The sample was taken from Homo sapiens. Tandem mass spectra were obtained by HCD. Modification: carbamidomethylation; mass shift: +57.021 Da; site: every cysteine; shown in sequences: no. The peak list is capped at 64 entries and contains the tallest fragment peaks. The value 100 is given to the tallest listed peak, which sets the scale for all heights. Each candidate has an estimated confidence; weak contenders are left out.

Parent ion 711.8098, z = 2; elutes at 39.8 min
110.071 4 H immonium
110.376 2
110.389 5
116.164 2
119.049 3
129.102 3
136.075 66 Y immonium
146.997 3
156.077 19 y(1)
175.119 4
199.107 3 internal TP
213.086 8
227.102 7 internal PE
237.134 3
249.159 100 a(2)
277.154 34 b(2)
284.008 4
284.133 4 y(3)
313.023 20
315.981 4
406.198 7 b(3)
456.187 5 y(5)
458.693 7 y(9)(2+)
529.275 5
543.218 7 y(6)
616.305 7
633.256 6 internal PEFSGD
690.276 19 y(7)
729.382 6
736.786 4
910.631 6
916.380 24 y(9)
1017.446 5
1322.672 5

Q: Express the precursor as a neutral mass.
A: Taking the proton mass 1.00728 off the m/z and then multiplying by 2 gives 1421.605 Da.

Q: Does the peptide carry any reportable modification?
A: Nope.

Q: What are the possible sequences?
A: YLETPEFSGDGAH, very high